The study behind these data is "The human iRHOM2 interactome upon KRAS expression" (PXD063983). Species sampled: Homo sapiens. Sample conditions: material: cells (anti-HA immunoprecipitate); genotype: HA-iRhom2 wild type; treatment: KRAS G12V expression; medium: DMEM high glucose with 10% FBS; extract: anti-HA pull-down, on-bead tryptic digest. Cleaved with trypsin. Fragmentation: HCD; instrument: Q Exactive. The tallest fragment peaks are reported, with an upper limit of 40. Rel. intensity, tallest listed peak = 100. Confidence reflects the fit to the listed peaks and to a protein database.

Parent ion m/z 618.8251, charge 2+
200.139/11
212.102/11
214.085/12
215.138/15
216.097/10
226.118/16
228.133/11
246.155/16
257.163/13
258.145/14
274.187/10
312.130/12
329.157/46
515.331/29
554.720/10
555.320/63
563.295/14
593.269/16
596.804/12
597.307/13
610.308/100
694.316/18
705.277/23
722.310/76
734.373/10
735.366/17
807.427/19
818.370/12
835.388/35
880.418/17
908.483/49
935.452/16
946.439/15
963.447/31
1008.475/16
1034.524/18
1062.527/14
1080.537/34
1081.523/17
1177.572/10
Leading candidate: RGDTYELQVR (confidence 0.99)
Mods: none
Elemental formula: C52H85N17O18
Theoretical neutral mass: 1235.6258 Da
Precursor error: +7.9 ppm
Explained intensity: 67%
Bond coverage: 8 of 9
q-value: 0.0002
Taxon: Homo sapiens
Order not shown by the fragments: G2-D3
Assigned peaks: {"internal-QV-CO": 200.139, "internal-QV": 228.133, "y2-NH3": 257.163, "y2": 274.187, "b3-NH3": 312.130, "b3": 329.157, "y4": 515.331, "b5": 593.269, "parent-NH3++": 610.308, "a6": 694.316, "b6-NH3": 705.277, "b6": 722.310, "y6": 807.427, "b7-NH3": 818.370, "b7": 835.388, "y7": 908.483, "a8": 935.452, "b8-NH3": 946.439, "b8": 963.447, "a9": 1034.524, "b9": 1062.527, "y9": 1080.537}